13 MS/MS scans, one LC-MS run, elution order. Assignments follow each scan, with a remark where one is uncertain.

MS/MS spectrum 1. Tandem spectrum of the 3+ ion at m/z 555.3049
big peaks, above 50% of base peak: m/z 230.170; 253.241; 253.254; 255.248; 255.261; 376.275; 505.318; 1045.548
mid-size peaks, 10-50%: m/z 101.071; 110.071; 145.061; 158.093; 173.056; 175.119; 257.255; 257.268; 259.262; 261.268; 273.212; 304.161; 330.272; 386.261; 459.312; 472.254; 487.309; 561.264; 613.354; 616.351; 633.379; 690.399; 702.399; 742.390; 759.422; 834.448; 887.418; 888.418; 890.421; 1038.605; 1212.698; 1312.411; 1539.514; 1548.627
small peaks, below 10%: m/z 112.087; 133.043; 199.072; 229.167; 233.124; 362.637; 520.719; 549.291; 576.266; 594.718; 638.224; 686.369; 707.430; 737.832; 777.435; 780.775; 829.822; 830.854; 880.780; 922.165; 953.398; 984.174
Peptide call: TK[+229.1629]QDGAGSGQEK[+229.1629]
Conf.: almost certain, 99%
Elemental formula: C63[13C]8H120N18[15N]2O25 | Calculated monoisotopic mass: 1662.8943 Da | Mass error: -0.8 ppm
Annotated peaks:
y1 +K[+229.1629]: 376.275
y2 +E: 505.318
y3 +Q: 633.379
y4 +G: 690.399
y5 +S: 777.435
y6 +G: 834.448
b2 +TK[+229.1629]: 459.312
b4 +QD: 702.399
b5 +G: 759.422
y2-H2O: 487.309
y3-NH3: 616.351
b5-NH3: 742.390
immonium Q: 101.071
cleaved tag: 230.170

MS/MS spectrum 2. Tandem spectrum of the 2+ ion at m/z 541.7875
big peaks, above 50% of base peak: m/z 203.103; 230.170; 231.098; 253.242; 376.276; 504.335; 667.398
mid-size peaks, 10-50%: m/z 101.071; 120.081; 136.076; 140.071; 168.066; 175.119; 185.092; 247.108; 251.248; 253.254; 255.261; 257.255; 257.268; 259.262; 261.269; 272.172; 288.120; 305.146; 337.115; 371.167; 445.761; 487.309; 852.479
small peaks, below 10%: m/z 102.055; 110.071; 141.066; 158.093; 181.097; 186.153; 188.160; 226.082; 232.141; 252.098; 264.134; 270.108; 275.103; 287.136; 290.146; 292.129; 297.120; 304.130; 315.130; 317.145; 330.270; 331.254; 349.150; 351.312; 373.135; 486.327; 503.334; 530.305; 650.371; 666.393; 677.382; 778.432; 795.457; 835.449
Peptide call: TEGQYQK[+229.1629]
Conf.: almost certain, 98%
Elemental formula: C44[13C]4H76N11[15N]O16 | Calculated monoisotopic mass: 1081.5607 Da | Mass error: -0.2 ppm
Annotated peaks:
y1 +K[+229.1629]: 376.276
y2 +Q: 504.335
y3 +Y: 667.398
y4 +Q: 795.457
y5 +G: 852.479
b2 +TE: 231.098
b3 +G: 288.120
y2-H2O: 486.327
y2-NH3: 487.309
y3-NH3: 650.371
y4-NH3: 778.432
y5-NH3: 835.449
b3-H2O: 270.108
a2: 203.103
internal QY-CO: 264.134
internal QY: 292.129
internal EGQ-H2O: 297.120
internal EGQ: 315.130
internal GQY: 349.150
immonium Q: 101.071
immonium E: 102.055
immonium Y: 136.076
cleaved tag: 230.170

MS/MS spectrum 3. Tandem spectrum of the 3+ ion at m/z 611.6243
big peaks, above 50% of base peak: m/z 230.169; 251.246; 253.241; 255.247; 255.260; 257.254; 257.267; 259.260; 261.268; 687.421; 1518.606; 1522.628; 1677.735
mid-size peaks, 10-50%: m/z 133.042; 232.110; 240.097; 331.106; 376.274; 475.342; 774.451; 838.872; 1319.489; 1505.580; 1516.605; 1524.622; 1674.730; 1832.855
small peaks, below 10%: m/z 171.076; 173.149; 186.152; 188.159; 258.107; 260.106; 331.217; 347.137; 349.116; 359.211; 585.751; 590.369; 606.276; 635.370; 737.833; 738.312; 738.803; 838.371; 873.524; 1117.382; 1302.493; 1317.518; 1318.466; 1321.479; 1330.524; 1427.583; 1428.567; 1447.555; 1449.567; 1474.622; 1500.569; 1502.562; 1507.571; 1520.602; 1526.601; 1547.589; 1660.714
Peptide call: none found

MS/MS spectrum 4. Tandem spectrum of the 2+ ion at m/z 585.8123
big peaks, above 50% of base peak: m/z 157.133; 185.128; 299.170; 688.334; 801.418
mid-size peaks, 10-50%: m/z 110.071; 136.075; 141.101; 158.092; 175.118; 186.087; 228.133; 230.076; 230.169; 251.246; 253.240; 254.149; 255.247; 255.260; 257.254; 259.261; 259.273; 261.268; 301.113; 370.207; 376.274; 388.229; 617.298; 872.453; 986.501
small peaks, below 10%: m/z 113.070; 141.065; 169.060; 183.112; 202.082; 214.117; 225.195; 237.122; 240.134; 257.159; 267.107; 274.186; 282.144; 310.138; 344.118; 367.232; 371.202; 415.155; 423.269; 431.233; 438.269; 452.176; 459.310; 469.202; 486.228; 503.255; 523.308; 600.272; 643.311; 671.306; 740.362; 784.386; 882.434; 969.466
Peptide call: ALNAIANDNVR
Conf.: almost certain, 99%
Elemental formula: C48H83N17O17 | Calculated monoisotopic mass: 1169.6153 Da | Mass error: -4.5 ppm
Annotated peaks:
y1 +R: 175.118
y2 +V: 274.186
y3 +N: 388.229
y4 +D: 503.255
y5 +N: 617.298
y6 +A: 688.334
y7 +I: 801.418
y8 +A: 872.453
y9 +N: 986.501
b2 +AL: 185.128
b3 +N: 299.170
b4 +A: 370.207
y1-NH3: 158.092
y2-NH3: 257.159
y3-NH3: 371.202
y4-NH3: 486.228
y5-NH3: 600.272
y6-NH3: 671.306
y7-NH3: 784.386
y9-NH3: 969.466
b3-NH3: 282.144
a2: 157.133
internal NA: 186.087
internal ND-CO: 202.082
internal NV: 214.117
internal LN: 228.133
internal ND: 230.076
internal AND: 301.113
internal NDN: 344.118
internal ANDN: 415.155

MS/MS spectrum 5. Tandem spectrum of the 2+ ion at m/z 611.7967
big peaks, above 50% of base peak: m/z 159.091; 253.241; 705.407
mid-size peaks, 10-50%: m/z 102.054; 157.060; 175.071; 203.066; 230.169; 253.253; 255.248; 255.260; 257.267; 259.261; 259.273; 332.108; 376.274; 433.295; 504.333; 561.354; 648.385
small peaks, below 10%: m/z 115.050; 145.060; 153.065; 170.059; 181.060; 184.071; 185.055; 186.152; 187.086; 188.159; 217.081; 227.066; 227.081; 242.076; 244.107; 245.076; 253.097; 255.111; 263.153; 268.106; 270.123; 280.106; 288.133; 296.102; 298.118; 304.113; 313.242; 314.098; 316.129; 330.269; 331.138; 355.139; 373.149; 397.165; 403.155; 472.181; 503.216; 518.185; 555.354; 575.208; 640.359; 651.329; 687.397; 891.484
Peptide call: SDEWGSGAGK[+229.1629]
Conf.: almost certain, 99%
Elemental formula: C49[13C]4H80N13[15N]O19 | Calculated monoisotopic mass: 1221.5829 Da | Mass error: -3.3 ppm
Annotated peaks:
y1 +K[+229.1629]: 376.274
y2 +G: 433.295
y3 +A: 504.333
y4 +G: 561.354
y5 +S: 648.385
y6 +G: 705.407
y7 +W: 891.484
b2 +SD: 203.066
b3 +E: 332.108
b4 +W: 518.185
b5 +G: 575.208
y6-H2O: 687.397
b2-H2O: 185.055
b3-H2O: 314.098
a2: 175.071
a3: 304.113
internal GS: 145.060
internal DE-CO: 217.081
internal DE-H2O: 227.066
internal WG: 244.107
internal DE: 245.076
internal EW-CO: 288.133
internal EW-H2O: 298.118
internal EW: 316.129
internal WGS: 331.138
internal EWG-H2O: 355.139
internal EWG: 373.149
immonium E: 102.054
immonium W: 159.091
cleaved tag: 230.169

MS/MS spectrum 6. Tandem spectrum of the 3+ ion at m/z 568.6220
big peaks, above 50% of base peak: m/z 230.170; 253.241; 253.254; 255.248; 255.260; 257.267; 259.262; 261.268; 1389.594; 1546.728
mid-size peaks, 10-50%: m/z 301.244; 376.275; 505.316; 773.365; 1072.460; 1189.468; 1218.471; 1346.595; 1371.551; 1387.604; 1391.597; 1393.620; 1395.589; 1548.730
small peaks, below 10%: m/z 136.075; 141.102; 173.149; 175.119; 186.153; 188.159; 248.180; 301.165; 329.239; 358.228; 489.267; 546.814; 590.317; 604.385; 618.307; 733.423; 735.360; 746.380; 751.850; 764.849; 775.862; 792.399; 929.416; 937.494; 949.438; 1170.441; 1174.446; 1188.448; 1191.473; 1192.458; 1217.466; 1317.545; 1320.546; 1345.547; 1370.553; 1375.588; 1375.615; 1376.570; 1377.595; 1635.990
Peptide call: [+229.1629]-VC[+57.0215]ETTEEVEK[+229.1629] plus a sodium ion in place of a proton (+21.982 Da), site not determined
Conf.: about even, 40%
Annotated peaks:
y1 +K[+229.1629]: 376.275
y2 +E: 505.316
y3 +V: 604.385
y9: 1375.615
b1 +[+229.1629]-V: 329.239
b2 +C[+57.0215]: 489.267
b3 +E: 618.307
b6 +TTE: 949.438
a1: 301.244
a3: 590.317
cleaved tag: 230.170

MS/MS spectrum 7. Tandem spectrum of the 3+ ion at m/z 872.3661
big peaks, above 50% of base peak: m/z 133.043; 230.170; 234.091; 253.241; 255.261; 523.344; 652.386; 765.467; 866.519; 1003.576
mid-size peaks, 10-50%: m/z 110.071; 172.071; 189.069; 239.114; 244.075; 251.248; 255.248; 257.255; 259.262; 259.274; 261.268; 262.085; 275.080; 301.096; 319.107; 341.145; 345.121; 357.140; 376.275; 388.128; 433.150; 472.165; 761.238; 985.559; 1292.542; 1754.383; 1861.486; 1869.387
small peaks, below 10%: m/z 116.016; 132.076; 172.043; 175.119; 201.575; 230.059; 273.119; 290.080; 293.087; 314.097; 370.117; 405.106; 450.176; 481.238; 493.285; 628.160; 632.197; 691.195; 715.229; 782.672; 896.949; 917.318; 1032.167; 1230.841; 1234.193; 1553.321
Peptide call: C[+57.0215]TGNC[+57.0215]PSGDDC[+57.0215]EC[+57.0215]VHTIEFK[+229.1629]
Conf.: highly likely, 90%
Elemental formula: C102[13C]4H164N29[15N]O39S4 | Calculated monoisotopic mass: 2614.0759 Da | Mass error: +0.2 ppm
Annotated peaks:
y1 +K[+229.1629]: 376.275
y2 +F: 523.344
y3 +E: 652.386
y4 +I: 765.467
y5 +T: 866.519
y6 +H: 1003.576
b2 +C[+57.0215]T: 262.085
b3 +G: 319.107
b4 +N: 433.150
y6-H2O: 985.559
y6-H2O++: 493.285
b2-H2O: 244.075
b3-H2O: 301.096
a1: 133.043
a2: 234.091
internal GN: 172.071
internal HT: 239.114
internal TGN: 273.119
internal NC[+57.0215]: 275.080
internal C[+57.0215]E: 290.080
internal C[+57.0215]PS: 345.121
internal PSGD: 357.140
internal DC[+57.0215]E: 405.106
internal PSGDD: 472.165
internal HTIE: 481.238
internal PSGDDC[+57.0215]: 632.197
immonium H: 110.071
cleaved tag: 230.170

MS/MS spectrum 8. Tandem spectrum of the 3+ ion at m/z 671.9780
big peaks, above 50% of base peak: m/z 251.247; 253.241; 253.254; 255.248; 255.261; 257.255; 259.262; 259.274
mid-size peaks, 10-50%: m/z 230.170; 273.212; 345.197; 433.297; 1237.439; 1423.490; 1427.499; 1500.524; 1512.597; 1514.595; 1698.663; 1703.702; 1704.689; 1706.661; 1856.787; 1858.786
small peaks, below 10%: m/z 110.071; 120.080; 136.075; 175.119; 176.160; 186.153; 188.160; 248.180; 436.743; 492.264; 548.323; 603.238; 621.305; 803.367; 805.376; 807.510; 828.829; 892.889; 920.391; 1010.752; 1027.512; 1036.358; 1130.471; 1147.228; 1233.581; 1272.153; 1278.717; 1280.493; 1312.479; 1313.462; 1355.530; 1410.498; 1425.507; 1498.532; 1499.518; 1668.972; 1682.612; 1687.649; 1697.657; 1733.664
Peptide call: unassigned

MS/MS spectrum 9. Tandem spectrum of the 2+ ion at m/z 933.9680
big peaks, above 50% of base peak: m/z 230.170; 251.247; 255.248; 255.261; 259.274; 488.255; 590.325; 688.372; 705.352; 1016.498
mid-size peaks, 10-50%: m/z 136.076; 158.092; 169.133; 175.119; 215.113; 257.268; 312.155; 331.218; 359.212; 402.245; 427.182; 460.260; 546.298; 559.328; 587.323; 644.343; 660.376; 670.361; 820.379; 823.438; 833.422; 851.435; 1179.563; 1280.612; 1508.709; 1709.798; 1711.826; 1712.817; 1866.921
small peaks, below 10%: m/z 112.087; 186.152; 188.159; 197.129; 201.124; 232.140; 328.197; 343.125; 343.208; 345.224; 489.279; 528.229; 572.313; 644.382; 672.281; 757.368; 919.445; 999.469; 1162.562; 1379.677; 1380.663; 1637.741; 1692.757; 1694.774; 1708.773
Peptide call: [+229.1629]-EEVTYPVDDTSGLGR
Conf.: almost certain, 99%
Elemental formula: C77[13C]4H128N19[15N]O30 | Calculated monoisotopic mass: 1865.9210 Da | Mass error: +0.3 ppm
Annotated peaks:
y1 +R: 175.119
y2 +G: 232.140
y3 +L: 345.224
y4 +G: 402.245
y5 +S: 489.279
y6 +T: 590.325
y7 +D: 705.352
y8 +D: 820.379
y9 +V: 919.445
y10 +P: 1016.498
y11 +Y: 1179.563
y12 +T: 1280.612
y13 +V: 1379.677
y14 +E: 1508.709
b1 +[+229.1629]-E: 359.212
b2 +E: 488.255
b3 +V: 587.323
b4 +T: 688.372
b5 +Y: 851.435
y1-NH3: 158.092
y2-NH3: 215.113
y3-NH3: 328.197
y6-H2O: 572.313
y10-NH3: 999.469
b4-H2O: 670.361
b5-H2O: 833.422
a1: 331.218
a2: 460.260
a3: 559.328
a4: 660.376
a5: 823.438
parent: 1866.921
internal PV-CO: 169.133
internal PV: 197.129
internal VT: 201.124
internal PVD: 312.155
internal PVDD: 427.182
internal PVDDT: 528.229
immonium R-NH3: 112.087
immonium Y: 136.076
cleaved tag: 230.170

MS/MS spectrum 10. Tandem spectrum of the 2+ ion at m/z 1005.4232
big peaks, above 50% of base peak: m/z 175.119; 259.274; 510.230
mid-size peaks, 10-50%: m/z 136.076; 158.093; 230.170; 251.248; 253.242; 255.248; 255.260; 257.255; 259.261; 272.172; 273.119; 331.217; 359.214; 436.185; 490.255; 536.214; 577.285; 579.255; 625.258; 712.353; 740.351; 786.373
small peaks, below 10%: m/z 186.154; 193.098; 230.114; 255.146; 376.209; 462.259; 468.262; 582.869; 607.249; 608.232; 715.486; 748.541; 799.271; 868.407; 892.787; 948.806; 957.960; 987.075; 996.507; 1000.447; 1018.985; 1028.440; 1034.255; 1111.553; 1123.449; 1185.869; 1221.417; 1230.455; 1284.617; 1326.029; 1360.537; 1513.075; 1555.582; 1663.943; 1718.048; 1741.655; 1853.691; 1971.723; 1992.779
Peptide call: [+229.1629]-EMSYQC[+57.0215]LEDN[+0.9840]GYDR
Conf.: highly likely, 90%
Elemental formula: C80[13C]4H125N20[15N]O32S2 | Calculated monoisotopic mass: 2008.8345 Da | Mass error: -1.3 ppm
Annotated peaks:
y1 +R: 175.119
y4 +GYD: 510.230
y5 +N[+0.9840]: 625.258
b1 +[+229.1629]-E: 359.214
b2 +M: 490.255
b3 +S: 577.285
b4 +Y: 740.351
b5 +Q: 868.407
b6 +C[+57.0215]: 1028.440
y1-NH3: 158.093
y2-NH3: 273.119
y3-NH3: 436.185
y5-H2O: 607.249
y5-NH3: 608.232
a1: 331.217
a2: 462.259
a4: 712.353
a6: 1000.447
immonium Y: 136.076
cleaved tag: 230.170

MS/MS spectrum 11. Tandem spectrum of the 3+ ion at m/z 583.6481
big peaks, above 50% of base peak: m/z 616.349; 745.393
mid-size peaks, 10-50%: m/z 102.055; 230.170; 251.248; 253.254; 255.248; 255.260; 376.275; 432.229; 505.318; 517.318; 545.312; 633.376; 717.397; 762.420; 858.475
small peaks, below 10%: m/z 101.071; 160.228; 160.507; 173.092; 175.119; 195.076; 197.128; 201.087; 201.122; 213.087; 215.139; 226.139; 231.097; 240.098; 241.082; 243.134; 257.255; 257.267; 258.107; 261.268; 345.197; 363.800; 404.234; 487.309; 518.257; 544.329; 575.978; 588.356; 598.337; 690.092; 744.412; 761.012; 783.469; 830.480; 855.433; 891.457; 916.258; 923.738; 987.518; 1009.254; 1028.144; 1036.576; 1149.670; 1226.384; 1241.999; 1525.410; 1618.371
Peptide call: [+229.1629]-DSLAEIEEQEK[+229.1629]
Conf.: almost certain, 99%
Elemental formula: C69[13C]8H127N15[15N]2O28 | Calculated monoisotopic mass: 1747.9246 Da | Mass error: -1.2 ppm
Annotated peaks:
y1 +K[+229.1629]: 376.275
y2 +E: 505.318
y3 +Q: 633.376
y4 +E: 762.420
y5 +E: 891.457
b1 +[+229.1629]-D: 345.197
b2 +S: 432.229
b3 +L: 545.312
b4 +A: 616.349
b5 +E: 745.393
b6 +I: 858.475
b7 +E: 987.518
y2-H2O: 487.309
y4-H2O: 744.412
b4-H2O: 598.337
a2: 404.234
a3: 517.318
a4: 588.356
a5: 717.397
a6: 830.480
internal AE-CO: 173.092
internal AE: 201.087
internal SL: 201.122
internal EI-CO: 215.139
internal EQ-H2O: 240.098
internal EI: 243.134
internal EQ: 258.107
immonium Q: 101.071
immonium E: 102.055
cleaved tag: 230.170

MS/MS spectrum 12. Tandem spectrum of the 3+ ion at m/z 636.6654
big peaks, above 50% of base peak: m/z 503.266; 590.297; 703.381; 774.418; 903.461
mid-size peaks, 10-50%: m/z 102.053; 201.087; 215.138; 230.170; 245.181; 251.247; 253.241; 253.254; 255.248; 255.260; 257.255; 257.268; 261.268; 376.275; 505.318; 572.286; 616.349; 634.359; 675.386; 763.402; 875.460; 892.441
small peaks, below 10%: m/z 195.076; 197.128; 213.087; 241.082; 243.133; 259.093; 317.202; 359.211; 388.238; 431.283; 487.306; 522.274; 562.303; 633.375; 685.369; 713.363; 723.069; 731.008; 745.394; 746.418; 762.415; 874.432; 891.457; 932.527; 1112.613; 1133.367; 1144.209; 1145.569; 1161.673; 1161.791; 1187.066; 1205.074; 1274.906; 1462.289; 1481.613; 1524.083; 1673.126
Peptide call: [+229.1629]-SADSLAEIEEQ[+0.9840]EK[+229.1629]
Conf.: almost certain, 98%
Elemental formula: C75[13C]8H136N16[15N]2O32 | Calculated monoisotopic mass: 1906.9777 Da | Mass error: -1.7 ppm
Annotated peaks:
y1 +K[+229.1629]: 376.275
y2 +E: 505.318
y3 +Q[+0.9840]: 634.359
y4 +E: 763.402
y5 +E: 892.441
b1 +[+229.1629]-S: 317.202
b2 +A: 388.238
b3 +D: 503.266
b4 +S: 590.297
b5 +L: 703.381
b6 +A: 774.418
b7 +E: 903.461
y2-H2O: 487.306
y3-H2O: 616.349
y4-H2O: 745.394
y5-H2O: 874.432
b4-H2O: 572.286
b5-H2O: 685.369
a4: 562.303
a5: 675.386
a6: 746.418
a7: 875.460
internal AE: 201.087
internal EI-CO: 215.138
internal EE-H2O: 241.082
internal EI: 243.133
internal EE: 259.093
immonium E: 102.053
cleaved tag: 230.170

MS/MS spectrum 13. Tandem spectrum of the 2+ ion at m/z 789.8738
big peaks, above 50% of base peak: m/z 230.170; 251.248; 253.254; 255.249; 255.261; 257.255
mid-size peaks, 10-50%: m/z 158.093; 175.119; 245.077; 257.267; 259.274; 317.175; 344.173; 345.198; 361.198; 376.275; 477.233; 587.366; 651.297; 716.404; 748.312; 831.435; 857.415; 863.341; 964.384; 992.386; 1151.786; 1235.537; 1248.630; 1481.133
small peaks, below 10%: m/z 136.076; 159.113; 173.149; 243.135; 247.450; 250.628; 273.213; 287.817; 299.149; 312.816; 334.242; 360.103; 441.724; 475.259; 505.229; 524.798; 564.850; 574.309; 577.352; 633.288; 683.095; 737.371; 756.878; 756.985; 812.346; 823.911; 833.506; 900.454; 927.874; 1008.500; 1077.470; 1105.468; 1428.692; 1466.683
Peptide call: [+229.1629]-DC[+57.0215]QN[+0.9840]DEILWR
Conf.: almost certain, 99%
Elemental formula: C64[13C]4H104N17[15N]O23S | Calculated monoisotopic mass: 1577.7347 Da | Mass error: -1.0 ppm
Annotated peaks:
y1 +R: 175.119
y2 +W: 361.198
y4 +IL: 587.366
y5 +E: 716.404
y6 +D: 831.435
b1 +[+229.1629]-D: 345.198
b2 +C[+57.0215]: 505.229
b3 +Q: 633.288
b4 +N[+0.9840]: 748.312
b5 +D: 863.341
b6 +E: 992.386
b7 +I: 1105.468
y1-NH3: 158.093
y2-NH3: 344.173
a2: 477.233
a6: 964.384
a7: 1077.470
internal N[+0.9840]DE: 360.103
cleaved tag: 230.170

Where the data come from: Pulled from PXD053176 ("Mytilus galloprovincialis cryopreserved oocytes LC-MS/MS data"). The sample material stems from Mytilus galloprovincialis. Proteins were proteolysed with trypsin. Measured on LTQ Orbitrap Elite.